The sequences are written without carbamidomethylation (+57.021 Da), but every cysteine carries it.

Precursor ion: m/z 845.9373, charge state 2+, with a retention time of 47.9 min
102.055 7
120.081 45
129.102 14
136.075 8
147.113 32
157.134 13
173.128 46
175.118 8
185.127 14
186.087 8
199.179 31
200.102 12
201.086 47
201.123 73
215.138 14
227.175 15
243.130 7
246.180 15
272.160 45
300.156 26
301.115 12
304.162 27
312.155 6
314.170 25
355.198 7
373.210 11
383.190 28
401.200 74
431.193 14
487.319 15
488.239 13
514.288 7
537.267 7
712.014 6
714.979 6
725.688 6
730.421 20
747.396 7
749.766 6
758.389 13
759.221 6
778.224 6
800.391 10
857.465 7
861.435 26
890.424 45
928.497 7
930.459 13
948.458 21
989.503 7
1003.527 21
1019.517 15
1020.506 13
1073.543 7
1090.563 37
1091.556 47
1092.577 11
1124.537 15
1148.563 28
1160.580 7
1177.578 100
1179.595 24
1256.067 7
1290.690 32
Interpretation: SLAEISSLCQDLQVK (99%)
Mods: only the fixed ones | Mass error: -0.4 ppm | Matched intensity: 57% | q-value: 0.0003 | Species: Bacillus subtilis | Neutral mass: 1689.860 Da
Labelled peaks:
102.055 7 E immonium
120.081 45 none
129.102 14 y1-H2O
136.075 8 none
147.113 32 y1
157.134 13 int(LA-CO)
173.128 46 a2
175.118 8 none
185.127 14 int(LA)
186.087 8 none
199.179 31 none
200.102 12 none
201.086 47 int(AE)
201.123 73 b2
215.138 14 none
227.175 15 none
243.130 7 none
246.180 15 y2
272.160 45 b3
300.156 26 none
301.115 12 none
304.162 27 none
312.155 6 none
314.170 25 int(LAE)
355.198 7 none
373.210 11 a4
383.190 28 b4-H2O
401.200 74 b4
431.193 14 none
487.319 15 y4
488.239 13 none
514.288 7 b5
537.267 7 y9-NH3 2+
712.014 6 none
714.979 6 none
725.688 6 none
730.421 20 y6
747.396 7 none
749.766 6 none
758.389 13 none
759.221 6 none
778.224 6 none
800.391 10 none
857.465 7 none
861.435 26 none
890.424 45 y7
928.497 7 none
930.459 13 none
948.458 21 none
989.503 7 none
1003.527 21 y8
1019.517 15 none
1020.506 13 none
1073.543 7 y9-NH3
1090.563 37 y9
1091.556 47 none
1092.577 11 none
1124.537 15 none
1148.563 28 none
1160.580 7 y10-NH3
1177.578 100 y10
1179.595 24 none
1256.067 7 none
1290.690 32 y11

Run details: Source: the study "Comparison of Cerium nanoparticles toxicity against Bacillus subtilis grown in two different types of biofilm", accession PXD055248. organism=Bacillus subtilis. Recorded for this sample: strain: NCIB3610. Digest: trypsin. The mass spectrometer used for acquisition was Q Exactive.